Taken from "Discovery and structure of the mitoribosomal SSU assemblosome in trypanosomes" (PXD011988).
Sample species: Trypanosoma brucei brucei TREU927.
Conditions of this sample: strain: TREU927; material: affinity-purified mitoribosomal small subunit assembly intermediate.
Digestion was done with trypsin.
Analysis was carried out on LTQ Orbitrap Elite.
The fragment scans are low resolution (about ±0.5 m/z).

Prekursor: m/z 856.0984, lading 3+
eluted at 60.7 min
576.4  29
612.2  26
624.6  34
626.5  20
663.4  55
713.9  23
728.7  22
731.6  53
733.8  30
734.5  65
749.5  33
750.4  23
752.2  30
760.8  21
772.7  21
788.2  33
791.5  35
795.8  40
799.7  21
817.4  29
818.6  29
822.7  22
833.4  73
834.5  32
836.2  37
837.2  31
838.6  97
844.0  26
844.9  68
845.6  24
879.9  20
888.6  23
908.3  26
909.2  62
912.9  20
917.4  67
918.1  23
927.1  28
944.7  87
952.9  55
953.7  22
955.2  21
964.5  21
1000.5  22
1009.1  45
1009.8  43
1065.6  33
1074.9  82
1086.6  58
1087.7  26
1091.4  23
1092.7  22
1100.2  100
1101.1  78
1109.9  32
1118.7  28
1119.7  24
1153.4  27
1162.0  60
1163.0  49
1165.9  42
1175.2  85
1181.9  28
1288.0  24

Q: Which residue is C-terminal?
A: K, lysine.

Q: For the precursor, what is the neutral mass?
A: The m/z less the proton mass (1.00728), all multiplied by 3, is 2565.273 Da.

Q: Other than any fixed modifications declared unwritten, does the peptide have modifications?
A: No, none.

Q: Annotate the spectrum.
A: y6 576.4 | y12^2+ 624.6 | y7 663.4 | y14^2+ 731.6 | y8 734.5 | y15^2+ 795.8 | y9 833.4 | y9 iso1 834.5 | y16^2+ 844.9 | y17^2+ 909.2 | b16^2+ 917.4 | y18^2+ 944.7 | b17^2+ 952.9 | y19^2+ 1009.1 | y20^2+ 1074.9 | y11 1091.4 | b21^2+ 1118.7 | b22^2+ 1162.0

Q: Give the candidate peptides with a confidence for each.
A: {"AFSLMEAQVQTLREEVASTSGSPK": "very high"}

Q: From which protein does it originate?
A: NUP-1 protein, putative (28H13.465, Q586V1), residues 3443 to 3466.

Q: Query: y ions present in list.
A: y6, y7, y8, y9, y11, y12, y14, y15, y16, y17, y18, y19 and y20.

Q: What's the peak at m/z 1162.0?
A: At m/z 1162.0 the ion is b22^2+, which denotes the first 22 residues (AFSLMEAQVQTLREEVASTSGS), charge 2+.

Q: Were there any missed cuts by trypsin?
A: Missed after R13; count 1.